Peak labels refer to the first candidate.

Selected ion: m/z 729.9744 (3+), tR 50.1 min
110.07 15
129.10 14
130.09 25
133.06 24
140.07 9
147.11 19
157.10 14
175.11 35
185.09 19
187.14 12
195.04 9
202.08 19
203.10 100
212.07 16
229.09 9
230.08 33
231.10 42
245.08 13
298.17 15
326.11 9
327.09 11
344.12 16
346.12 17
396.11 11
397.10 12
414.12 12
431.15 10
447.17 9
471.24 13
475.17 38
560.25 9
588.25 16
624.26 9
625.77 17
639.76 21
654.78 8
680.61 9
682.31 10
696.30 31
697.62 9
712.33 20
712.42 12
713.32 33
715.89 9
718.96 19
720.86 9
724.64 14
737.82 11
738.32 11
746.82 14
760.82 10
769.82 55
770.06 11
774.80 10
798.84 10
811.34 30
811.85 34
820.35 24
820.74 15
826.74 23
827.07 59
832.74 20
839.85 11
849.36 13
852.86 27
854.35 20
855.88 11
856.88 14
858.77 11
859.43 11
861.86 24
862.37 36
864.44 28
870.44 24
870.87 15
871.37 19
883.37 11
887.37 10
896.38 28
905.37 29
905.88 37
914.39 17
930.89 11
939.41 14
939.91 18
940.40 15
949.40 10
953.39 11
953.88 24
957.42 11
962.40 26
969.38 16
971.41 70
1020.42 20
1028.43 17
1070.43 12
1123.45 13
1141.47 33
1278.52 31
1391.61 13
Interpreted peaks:
133.06 y1+ +N
231.10 b2+ +TE
346.12 b3+ +D
475.17 b4+ +E
588.25 b5+ +I
854.35 b7+ +HE
969.38 b8+ +D
1070.43 b9+ +T
1141.47 b10+ +A
1278.52 b11+ +H
639.76 b11++
1391.61 b12+ +L
696.30 b12++
769.82 b13++ +M[Oxidation]
820.35 b14++ +T
870.87 b15++ +T
914.39 b16++ +S
971.41 b17++ +N
1028.43 b18++ +N
229.09 y2-H2O+
230.08 y2-NH3+
344.12 y3-NH3+
431.15 y4-NH3+
1123.45 b10-H2O+
760.82 b13-H2O++
811.34 b14-H2O++
861.86 b15-H2O++
905.37 b16-H2O++
962.40 b17-H2O++
203.10 a2+
447.17 a4+
560.25 a5+
202.08 SN internal
245.08 ED internal
110.07 imm. H
811.85 b14-H2O++ isotope
862.37 b15-H2O++ isotope
871.37 b15++ isotope
905.88 b16-H2O++ isotope
Shortlist:
* TEDEIHEDTAHLM[Oxidation]TTSNNN, probability 99%
Monoisotopic mass: 2186.9022 Da; Precursor mass error: -0.4 ppm; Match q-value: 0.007; From protein: Shugoshin (SGO1, Q08490); Protein's organism: Saccharomyces cerevisiae; Neutral mass: 2186.901 Da; Cleavage: one end was not made by the enzyme; Residues the ladder does not order: T1-E2, H6-E7

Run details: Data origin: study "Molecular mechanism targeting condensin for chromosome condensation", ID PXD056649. Sample from Saccharomyces cerevisiae. The protein sample was treated with trypsin for digestion. Spectra were acquired on Orbitrap Fusion Lumos.